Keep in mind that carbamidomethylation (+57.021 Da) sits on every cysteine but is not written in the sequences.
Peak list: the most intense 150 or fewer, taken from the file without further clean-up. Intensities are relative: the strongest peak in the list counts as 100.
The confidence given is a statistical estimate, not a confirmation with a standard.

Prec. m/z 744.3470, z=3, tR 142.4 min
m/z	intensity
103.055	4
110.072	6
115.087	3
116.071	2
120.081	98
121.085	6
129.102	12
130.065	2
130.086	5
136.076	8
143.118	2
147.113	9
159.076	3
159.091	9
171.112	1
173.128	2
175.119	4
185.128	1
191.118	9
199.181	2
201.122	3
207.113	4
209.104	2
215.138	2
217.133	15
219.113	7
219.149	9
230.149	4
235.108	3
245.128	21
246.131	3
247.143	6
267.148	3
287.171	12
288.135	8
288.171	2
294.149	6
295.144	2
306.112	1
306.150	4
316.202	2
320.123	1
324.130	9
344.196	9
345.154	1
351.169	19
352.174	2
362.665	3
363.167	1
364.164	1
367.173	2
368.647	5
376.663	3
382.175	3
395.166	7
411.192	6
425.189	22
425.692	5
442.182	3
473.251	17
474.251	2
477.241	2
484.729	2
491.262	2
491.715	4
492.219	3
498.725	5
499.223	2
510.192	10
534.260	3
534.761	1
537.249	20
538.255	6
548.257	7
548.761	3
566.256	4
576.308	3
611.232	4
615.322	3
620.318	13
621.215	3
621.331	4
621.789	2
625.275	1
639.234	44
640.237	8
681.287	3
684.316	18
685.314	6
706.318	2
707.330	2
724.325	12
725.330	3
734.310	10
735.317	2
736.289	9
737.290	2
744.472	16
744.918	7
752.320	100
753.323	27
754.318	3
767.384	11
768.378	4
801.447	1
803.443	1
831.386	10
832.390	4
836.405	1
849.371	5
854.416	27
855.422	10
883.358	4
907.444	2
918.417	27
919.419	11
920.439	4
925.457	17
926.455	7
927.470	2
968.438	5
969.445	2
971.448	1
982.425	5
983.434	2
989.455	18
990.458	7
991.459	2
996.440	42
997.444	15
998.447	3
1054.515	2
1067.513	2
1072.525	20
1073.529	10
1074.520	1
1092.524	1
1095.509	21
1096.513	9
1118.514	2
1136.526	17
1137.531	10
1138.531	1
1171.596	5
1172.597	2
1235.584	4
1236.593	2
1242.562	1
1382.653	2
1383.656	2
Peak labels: 147.113: y1, 294.149: y2, 351.169: y3, 537.249: y4, 684.316: y5, 831.386: y6, 918.417: y7, 989.455: y8, 1136.526: y9, 1235.584: y10, 1382.653: y11, 324.130: b3, 395.166: b4, 510.192: b5, 639.234: b6, 320.123: b6++, 752.320: b7, 376.663: b7++, 849.371: b8, 425.189: b8++, 996.440: b9, 498.725: b9++, 1095.509: b10, 548.257: b10++, 621.789: b11++, 129.102: y1-H2O, 130.086: y1-NH3, 230.149: y2-CH4SO, 287.171: y3-CH4SO, 473.251: y4-CH4SO, 620.318: y5-CH4SO, 767.384: y6-CH4SO, 854.416: y7-CH4SO, 925.457: y8-CH4SO, 971.448: y8-H2O, 1072.525: y9-CH4SO, 1118.514: y9-H2O, 1171.596: y10-CH4SO, 734.310: b7-H2O, 159.076: a2, 367.173: a4, 724.325: a7, 1067.513: a10, 191.118: internal FA-CO, 207.113: internal SF-CO, 209.104: internal HA, 217.133: internal PF-CO, 219.113: internal FA, 219.149: internal FV-CO, 235.108: internal SF, 245.128: internal PF, 247.143: internal FV, 267.148: internal FF-CO, 295.144: internal FF, 344.196: internal PFV, 364.164: internal SFF-H2O, 382.175: internal SFF, 491.262: internal PFVF, 110.072: immonium H, 120.081: immonium F, 159.091: immonium W, 121.085: immonium F isotope, 246.131: internal PF isotope, 352.174: y3 isotope, 425.692: b8++ isotope, 474.251: y4-CH4SO isotope, 499.223: b9++ isotope, 538.255: y4 isotope, 548.761: b10++ isotope, 640.237: b6 isotope, 685.314: y5 isotope, 725.330: a7 isotope, 735.317: b7-H2O isotope, 753.323: b7 isotope, 832.390: y6 isotope, 855.422: y7-CH4SO isotope, 919.419: y7 isotope, 926.455: y8-CH4SO isotope, 990.458: y8 isotope, 991.459: y8 2nd isotope, 997.444: b9 isotope, 998.447: b9 2nd isotope, 1073.529: y9-CH4SO isotope, 1096.513: b10 isotope, 1137.531: y9 isotope, 1138.531: y9 2nd isotope, 1172.597: y10-CH4SO isotope, 1236.593: y10 isotope, 1383.656: y11 isotope
Top hit: ADHADEIPFVFASFFWGM[Oxidation]K (0.99)
Theoretical neutral mass: 2230.0194 Da
Precursor mass error: -0.1 ppm
Backbone bonds with an ion: 16 of 18

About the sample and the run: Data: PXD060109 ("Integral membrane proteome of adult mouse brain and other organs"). The sample was obtained from Mus musculus. Sample conditions: genotype: wild type; material: kidney; extract: integral membrane fraction (carbonate-extracted); time: adult. Enzyme: trypsin.